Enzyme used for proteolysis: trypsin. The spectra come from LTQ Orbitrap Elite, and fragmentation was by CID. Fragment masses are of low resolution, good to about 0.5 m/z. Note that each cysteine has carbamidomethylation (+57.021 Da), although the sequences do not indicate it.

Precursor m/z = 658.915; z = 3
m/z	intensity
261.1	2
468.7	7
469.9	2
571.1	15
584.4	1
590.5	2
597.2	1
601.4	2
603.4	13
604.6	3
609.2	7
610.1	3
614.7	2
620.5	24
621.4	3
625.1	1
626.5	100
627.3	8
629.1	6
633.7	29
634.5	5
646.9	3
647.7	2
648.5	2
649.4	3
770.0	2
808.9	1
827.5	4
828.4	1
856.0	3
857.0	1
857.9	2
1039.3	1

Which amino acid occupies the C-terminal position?
Lysine, i.e. K.

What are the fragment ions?
468.7 is y7²⁺ | 827.5 is y13²⁺ | 856.0 is y14²⁺ | 571.1 is y14³⁺ | 603.4 is y15³⁺ | 1039.3 is b9 | 626.5 is prec-H3PO4³⁺

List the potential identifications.
1. S[Phospho]PGDEDDKDCKEEENK, probability 0.99